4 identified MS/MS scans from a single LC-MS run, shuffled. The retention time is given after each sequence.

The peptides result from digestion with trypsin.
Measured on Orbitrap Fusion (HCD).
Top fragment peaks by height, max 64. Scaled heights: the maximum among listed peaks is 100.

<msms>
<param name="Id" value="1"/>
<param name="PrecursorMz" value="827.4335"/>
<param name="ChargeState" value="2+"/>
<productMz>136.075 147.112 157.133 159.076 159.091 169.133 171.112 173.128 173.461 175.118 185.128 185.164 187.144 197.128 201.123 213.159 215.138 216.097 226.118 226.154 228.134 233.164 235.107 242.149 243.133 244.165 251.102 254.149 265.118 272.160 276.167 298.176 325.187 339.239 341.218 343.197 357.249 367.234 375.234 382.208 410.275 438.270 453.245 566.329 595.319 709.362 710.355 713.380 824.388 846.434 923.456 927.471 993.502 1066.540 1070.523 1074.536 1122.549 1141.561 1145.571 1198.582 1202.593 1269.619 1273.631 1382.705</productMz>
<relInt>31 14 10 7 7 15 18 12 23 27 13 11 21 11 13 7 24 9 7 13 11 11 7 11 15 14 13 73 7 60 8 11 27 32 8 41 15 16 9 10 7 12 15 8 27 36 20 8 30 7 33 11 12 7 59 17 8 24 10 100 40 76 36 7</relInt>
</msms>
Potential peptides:
1. IGTIAGAFVDNGYVTR | 99%
Peak assignments: imm Y (136.075) | int(IA-CO) (157.133) | int(GT) (159.076) | b2 (171.112) | int(VT-CO) (173.128) | y1 (175.118) | int(IA) (185.128) | int(TI-CO) (187.144) | int(TI-H2O) (197.128) | int(VT) (201.123) | int(TI) (215.138) | int(IAG) (242.149) | a3 (244.165) | b3-H2O (254.149) | b3 (272.160) | y2 (276.167) | int(GTIA) (343.197) | b4-H2O (367.234) | y3 (375.234) | b5-H2O (438.270) | b7-H2O (566.329) | y5 (595.319) | y6 (709.362) | y7 (824.388) | y8 (923.456) | y9 (1070.523) | y10 (1141.561) | y11 (1198.582) | y12 (1269.619) | y13 (1382.705)
RT: 54.5 min

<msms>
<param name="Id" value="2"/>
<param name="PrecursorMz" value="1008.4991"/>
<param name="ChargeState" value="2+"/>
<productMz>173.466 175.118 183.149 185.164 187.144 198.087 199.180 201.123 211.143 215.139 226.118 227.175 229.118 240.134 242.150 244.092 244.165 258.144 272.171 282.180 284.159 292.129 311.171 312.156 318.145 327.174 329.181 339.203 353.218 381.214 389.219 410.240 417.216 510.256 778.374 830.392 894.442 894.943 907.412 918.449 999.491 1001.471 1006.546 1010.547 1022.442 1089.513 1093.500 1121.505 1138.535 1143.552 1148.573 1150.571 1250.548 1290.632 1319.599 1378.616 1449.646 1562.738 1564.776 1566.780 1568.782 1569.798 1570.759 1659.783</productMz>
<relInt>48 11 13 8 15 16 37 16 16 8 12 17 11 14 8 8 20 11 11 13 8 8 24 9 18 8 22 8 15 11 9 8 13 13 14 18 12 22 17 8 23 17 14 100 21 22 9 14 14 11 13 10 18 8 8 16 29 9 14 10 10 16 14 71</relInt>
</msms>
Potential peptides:
1. EVKPLAQEVDETEEFPR | 99%
Peak assignments: y1 (175.118) | a2 (201.123) | b2 (229.118) | y2 (272.171) | int(PLA) (282.180) | b3-H2O (339.203) | int(PLAQ) (410.240) | y6 (778.374) | y14^2 (830.392) | y15^2 (894.442) | y15^2+i (894.943) | y7 (907.412) | prec-H2O^2 (999.491) | y8 (1022.442) | y9 (1121.505) | y10 (1250.548) | y11 (1378.616) | y12 (1449.646) | y13 (1562.738) | y14 (1659.783)
RT: 44.1 min

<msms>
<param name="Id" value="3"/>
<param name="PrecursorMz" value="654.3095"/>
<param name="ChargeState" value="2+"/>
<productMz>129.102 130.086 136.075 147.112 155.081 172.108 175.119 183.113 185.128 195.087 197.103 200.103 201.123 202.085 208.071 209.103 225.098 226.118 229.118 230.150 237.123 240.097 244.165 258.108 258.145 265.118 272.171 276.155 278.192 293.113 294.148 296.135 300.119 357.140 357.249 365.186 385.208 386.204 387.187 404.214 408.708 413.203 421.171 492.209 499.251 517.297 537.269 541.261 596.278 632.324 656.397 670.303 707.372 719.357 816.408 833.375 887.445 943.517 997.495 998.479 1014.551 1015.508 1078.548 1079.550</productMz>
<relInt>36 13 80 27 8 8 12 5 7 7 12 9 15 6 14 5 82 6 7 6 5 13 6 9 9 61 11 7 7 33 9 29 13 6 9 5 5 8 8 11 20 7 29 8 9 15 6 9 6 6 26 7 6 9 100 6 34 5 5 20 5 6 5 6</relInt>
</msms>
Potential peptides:
1. YEQAPSDIQEK | 99%
Peak assignments: y1-H2O (129.102) | y1-NH3 (130.086) | imm Y (136.075) | y1 (147.112) | int(QA-CO) (172.108) | int(QA) (200.103) | int(DI-CO) (201.123) | int(DI) (229.118) | int(EQ-H2O) (240.097) | int(EQ) (258.108) | y2-H2O (258.145) | a2 (265.118) | y2 (276.155) | b2 (293.113) | int(PSD) (300.119) | y3-H2O (386.204) | y3-NH3 (387.187) | y3 (404.214) | y7^2 (408.708) | int(PSDI) (413.203) | b3 (421.171) | b4 (492.209) | y9-H2O^2 (499.251) | y4 (517.297) | int(PSDIQ) (541.261) | y5 (632.324) | int(PSDIQE) (670.303) | y6 (719.357) | y7 (816.408) | y8 (887.445) | y9-H2O (997.495) | y9-NH3 (998.479) | y9 (1015.508)
RT: 13.3 min

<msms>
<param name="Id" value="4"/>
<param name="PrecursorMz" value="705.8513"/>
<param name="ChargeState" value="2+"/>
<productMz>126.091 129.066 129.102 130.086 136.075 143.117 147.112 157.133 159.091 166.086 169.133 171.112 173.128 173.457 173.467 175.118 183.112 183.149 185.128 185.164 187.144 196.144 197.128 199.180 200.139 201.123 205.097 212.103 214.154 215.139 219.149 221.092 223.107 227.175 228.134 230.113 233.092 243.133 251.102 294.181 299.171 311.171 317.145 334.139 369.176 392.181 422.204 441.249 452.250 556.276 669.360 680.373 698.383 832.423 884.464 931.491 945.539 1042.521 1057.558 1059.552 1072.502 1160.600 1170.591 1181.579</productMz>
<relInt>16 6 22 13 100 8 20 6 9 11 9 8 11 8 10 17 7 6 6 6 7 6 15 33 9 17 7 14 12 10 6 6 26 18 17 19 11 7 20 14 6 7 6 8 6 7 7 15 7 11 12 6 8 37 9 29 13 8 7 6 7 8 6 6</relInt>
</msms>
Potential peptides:
1. YSTQVYLDFFK | 99%
Peak assignments: y1-H2O (129.102) | y1-NH3 (130.086) | imm Y (136.075) | y1 (147.112) | int(QV-CO) (200.139) | int(TQ-H2O) (212.103) | a2 (223.107) | int(QV) (228.134) | int(TQ) (230.113) | b2-H2O (233.092) | b2 (251.102) | y2 (294.181) | int(STQ) (317.145) | b3-H2O (334.139) | int(YLD) (392.181) | y3 (441.249) | y4 (556.276) | y5 (669.360) | y6 (832.423) | y7 (931.491) | y8-NH3 (1042.521) | y8 (1059.552) | y9 (1160.600)
RT: 70.5 min